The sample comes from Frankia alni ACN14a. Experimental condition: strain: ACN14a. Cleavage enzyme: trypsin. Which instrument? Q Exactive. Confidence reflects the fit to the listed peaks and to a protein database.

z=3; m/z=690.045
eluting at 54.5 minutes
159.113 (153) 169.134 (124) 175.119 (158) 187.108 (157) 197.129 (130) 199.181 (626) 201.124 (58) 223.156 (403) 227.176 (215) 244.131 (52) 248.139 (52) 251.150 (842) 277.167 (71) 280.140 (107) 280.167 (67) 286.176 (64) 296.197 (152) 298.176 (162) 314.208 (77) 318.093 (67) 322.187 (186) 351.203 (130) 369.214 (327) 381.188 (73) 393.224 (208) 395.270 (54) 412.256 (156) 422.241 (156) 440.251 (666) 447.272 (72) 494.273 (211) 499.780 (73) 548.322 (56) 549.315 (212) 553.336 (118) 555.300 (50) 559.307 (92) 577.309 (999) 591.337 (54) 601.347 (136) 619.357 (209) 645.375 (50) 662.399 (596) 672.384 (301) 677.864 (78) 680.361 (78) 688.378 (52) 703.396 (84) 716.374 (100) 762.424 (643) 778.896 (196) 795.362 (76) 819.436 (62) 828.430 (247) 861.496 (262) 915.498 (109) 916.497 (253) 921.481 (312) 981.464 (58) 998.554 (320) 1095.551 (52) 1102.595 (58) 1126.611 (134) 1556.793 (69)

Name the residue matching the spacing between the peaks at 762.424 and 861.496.
Measured gap 99.072 versus residue mass 99.068: a match to valine (V).

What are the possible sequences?
LISVVSDDLQHVGQAAFLR
Conf.: very strong

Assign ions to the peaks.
[(175.119, "y1"), (199.181, "a2"), (227.176, "b2"), (286.176, "internal-SVV"), (296.197, "b3-H2O"), (314.208, "b3"), (318.093, "internal-SDD"), (395.270, "b4-H2O"), (499.780, "y9^2+"), (555.300, "y10-NH3^2+"), (677.864, "y12^2+"), (688.378, "y6-NH3"), (762.424, "y7"), (778.896, "y14^2+"), (828.430, "y15^2+"), (861.496, "y8"), (921.481, "y17^2+"), (998.554, "y9"), (1126.611, "y10"), (1556.793, "y14")]

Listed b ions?
b2 and b3.